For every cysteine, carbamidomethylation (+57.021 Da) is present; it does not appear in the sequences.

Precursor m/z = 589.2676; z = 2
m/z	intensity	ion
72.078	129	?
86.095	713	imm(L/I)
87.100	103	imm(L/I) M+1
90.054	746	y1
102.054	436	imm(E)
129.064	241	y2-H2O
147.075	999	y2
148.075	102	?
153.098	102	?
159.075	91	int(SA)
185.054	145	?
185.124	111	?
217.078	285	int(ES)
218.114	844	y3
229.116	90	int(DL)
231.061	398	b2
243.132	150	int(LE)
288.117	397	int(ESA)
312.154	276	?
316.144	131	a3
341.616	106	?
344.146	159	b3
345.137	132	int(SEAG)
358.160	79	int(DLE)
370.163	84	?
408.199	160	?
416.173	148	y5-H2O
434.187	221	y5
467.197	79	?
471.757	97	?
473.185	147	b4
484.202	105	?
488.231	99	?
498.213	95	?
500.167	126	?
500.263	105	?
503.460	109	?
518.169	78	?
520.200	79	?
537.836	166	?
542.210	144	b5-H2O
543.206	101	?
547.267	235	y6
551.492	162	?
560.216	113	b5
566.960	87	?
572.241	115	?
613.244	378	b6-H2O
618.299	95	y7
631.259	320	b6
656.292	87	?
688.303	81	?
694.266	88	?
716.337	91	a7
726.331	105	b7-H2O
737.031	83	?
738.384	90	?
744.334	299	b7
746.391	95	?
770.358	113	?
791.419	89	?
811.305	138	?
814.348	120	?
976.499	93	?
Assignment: DDLESALSEAGA
Est. probability: 99%
Could also be: n/a
Molecular formula: C47H76N12O23 | Theoretical neutral mass: 1176.5146 Da | Error: +5.1 ppm | Matched intensity: 68% | Protein: Thioredoxin (trxA_1, I3R1M9) | Protein positions: 77-88 | Species: Haloferax mediterranei | Observed mass: 1176.521 Da | Stretches of unproven order: S8-E9

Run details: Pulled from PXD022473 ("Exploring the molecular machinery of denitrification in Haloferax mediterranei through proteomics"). Source organism: Haloferax mediterranei ATCC 33500. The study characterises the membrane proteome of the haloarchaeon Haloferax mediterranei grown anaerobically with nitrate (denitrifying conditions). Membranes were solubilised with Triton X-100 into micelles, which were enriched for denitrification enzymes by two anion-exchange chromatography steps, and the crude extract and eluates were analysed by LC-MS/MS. Sample conditions: strain: R-4 (ATCC 33500); material: membrane fraction (detergent micelles); genotype: wild type; treatment: anaerobic with 50 mM nitrate (denitrifying); time: 6 days anaerobic incubation; medium: 20% salt water with 0.5% yeast extract; extract: Triton X-100 solubilised membrane proteins; method: reversed-phase peptide LC, positive ESI QTOF, Auto MS/MS. Protease used: trypsin. The experiment used CID for fragmentation.